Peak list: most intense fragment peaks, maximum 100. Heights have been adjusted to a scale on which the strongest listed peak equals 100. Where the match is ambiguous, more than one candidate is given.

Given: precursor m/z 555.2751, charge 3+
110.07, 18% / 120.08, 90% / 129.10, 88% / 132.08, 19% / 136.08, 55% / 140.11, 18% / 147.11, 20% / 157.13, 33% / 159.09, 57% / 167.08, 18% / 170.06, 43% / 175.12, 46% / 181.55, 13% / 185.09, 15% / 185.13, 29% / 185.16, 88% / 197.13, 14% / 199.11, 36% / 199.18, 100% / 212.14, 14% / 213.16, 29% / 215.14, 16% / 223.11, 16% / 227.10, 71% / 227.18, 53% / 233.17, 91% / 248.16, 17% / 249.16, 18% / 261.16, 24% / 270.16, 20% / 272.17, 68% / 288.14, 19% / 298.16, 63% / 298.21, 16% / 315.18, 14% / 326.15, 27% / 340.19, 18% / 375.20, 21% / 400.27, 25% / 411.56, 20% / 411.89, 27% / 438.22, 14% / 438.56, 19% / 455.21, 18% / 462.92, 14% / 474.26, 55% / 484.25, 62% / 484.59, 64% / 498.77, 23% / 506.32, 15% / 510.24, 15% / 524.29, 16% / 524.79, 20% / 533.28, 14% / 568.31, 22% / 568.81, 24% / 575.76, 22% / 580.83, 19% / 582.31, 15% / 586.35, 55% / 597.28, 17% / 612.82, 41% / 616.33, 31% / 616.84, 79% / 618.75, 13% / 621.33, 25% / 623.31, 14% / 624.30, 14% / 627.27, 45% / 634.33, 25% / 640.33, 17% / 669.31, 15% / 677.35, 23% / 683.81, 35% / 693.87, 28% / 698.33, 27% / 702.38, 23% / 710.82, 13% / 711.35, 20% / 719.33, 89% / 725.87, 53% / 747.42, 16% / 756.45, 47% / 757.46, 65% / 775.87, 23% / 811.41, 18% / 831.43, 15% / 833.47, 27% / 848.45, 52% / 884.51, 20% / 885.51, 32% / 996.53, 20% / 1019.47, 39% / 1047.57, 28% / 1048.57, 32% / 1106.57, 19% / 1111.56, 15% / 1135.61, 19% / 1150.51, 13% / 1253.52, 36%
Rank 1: ILALCMGNHELYMR (secure, 99%)
Elemental formula: C72H118N20O19S3 | Theoretical neutral mass: 1662.8044 Da | Backbone bonds with an ion: 9 of 13 | Neutral mass: 1662.803 Da | Order not shown by the fragments: G7-H9, L11-M13
Peak labels: 110.07 H immonium; 136.08 Y immonium; 175.12 y1+; 199.18 a2+; 227.18 b2+; 288.14 internal ALC; 298.21 b3+; 510.24 y8++; 575.76 y9++; 582.31 y4+; 618.75 y10-NH3++; 627.27 y10++; 683.81 y11++; 710.82 y12-NH3++; 711.35 y5+; 719.33 y12++; 775.87 y13++; 1019.47 y8+; 1150.51 y9+; 1253.52 y10+

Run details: Species listed for the study: Escherichia coli and Homo sapiens. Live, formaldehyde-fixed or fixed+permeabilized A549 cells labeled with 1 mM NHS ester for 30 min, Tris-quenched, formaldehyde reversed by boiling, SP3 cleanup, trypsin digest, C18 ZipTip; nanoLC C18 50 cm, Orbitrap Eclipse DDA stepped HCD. Conditions of this sample: strain: A549; material: cells; treatment: no fixation; dose: 1 mM labeling reagent; time: 30 min labeling; medium: Ham's F-12K with 10% FBS. Digested with trypsin. The measurements used Orbitrap Eclipse as the mass spectrometer and HCD for fragmentation.